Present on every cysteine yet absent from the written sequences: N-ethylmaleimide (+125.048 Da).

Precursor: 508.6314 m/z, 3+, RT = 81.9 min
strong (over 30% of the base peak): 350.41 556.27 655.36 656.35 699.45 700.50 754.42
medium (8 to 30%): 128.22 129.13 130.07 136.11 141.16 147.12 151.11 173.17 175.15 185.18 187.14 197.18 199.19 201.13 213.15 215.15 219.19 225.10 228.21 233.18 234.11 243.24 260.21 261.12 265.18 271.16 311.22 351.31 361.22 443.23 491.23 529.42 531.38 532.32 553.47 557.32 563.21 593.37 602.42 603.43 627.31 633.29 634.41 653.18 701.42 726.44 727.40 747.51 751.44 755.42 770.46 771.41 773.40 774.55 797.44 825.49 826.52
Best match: (ac)-REDLVVAPAGITLK (0.85); alternatively another sequence or form (0.15)
Modifications: acetylation on the N-terminus; Chemical formula: C68H118N18O21; Intensity explained: 58%; From protein: Inosine-5'-monophosphate dehydrogenase 2 (IMPDH2, P12268); Location: 182-195; Taxon: Homo sapiens; Neutral mass: 1522.872 Da; Order not shown by the fragments: E2-D3, G10-I11
Labelled peaks: [(655.36, "b5"), (699.45, "y7"), (350.41, "y7++"), (754.42, "b6"), (556.27, "b4"), (700.50, "y7 13C"), (656.35, "b5 13C"), (825.49, "b7"), (755.42, "b6 13C"), (129.13, "y1-H2O"), (602.42, "y6"), (147.12, "y1"), (443.23, "b3"), (726.44, "a6"), (770.46, "y8"), (361.22, "y3"), (531.38, "y5"), (199.19, "b1"), (260.21, "y2"), (557.32, "b4 13C"), (826.52, "b7 13C"), (627.31, "a5"), (603.43, "y6 13C")]

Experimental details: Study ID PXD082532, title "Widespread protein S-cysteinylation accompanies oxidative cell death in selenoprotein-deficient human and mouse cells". Species in the dataset: Homo sapiens and Mus musculus. Sample conditions: extract: in-gel tryptic digest. Protease for the digest: trypsin. Run on Orbitrap Fusion Lumos, fragmented with HCD. Fragments were measured at unit resolution, so match them within 0.5 m/z.